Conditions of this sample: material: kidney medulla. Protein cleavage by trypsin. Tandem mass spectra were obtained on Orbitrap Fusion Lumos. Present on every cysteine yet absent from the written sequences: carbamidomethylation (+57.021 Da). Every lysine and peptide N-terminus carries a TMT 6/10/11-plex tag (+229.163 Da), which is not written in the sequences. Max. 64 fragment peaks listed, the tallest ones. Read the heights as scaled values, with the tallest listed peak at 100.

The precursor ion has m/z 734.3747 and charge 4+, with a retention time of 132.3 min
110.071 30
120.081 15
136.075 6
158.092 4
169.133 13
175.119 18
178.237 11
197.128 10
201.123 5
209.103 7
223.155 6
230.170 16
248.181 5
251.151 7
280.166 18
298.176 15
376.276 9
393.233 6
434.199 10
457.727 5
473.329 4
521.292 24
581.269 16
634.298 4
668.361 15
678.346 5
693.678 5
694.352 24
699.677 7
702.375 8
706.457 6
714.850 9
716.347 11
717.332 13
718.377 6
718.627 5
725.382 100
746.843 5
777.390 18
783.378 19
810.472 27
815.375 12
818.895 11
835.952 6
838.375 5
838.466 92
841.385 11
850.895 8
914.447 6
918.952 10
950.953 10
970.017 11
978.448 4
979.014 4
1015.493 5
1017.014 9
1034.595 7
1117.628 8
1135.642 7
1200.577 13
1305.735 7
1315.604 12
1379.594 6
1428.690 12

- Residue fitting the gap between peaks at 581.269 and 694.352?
  Observed difference: 113.083. Matching residue: leucine or isoleucine (L/I). Residue mass: 113.084.

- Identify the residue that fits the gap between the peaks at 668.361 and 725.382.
  A gap of 57.021 fits glycine (G), residue mass 57.021.

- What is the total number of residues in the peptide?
  25 residues in total.

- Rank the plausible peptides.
  YGAFGLPVTVAHLDGQTHM[+15.9949]LFGSDR [very strong]

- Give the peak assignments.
  b5	725.382
b6	838.466
immonium H	110.071
a6	810.472
y6	694.352
b3	521.292
y14-CH4SO²⁺	783.378
y7-CH4SO	777.390
y1	175.119
int PVT-H2O	280.166
intact tag	230.170
y5	581.269
immonium F	120.081
b4	668.361
int PVT	298.176
y11-CH4SO	1200.577
int PV-CO	169.133
y12-CH4SO	1315.604
y14²⁺	815.375
y13-CH4SO	1428.690
y15-CH4SO²⁺	818.895
y7	841.385
b17-H2O²⁺	970.017
y4	434.199
y17-CH4SO²⁺	918.952
y17²⁺	950.953
int PV	197.128
y13-CH4SO²⁺	714.850
b9-H2O	1117.628
y15²⁺	850.895
b9	1135.642
int AH	209.103
b11	1305.735
int HL	251.151
b8	1034.595
y19³⁺	699.677
prec-CH4SO⁴⁺	718.377
immonium Y	136.075
int HL-CO	223.155
b14²⁺	835.952
y8-CH4SO	914.447
b1	393.233
y12	1379.594
y13²⁺	746.843
int VT	201.123
prec-CH4SO⁴⁺+i	718.627
y9-CH4SO	1015.493
y8	978.448
b17²⁺	979.014
y17³⁺	634.298
y1-NH3	158.092

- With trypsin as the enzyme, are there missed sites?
  None.

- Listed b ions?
  b1, b3, b4, b5, b6, b8, b9, b11, b14 and b17.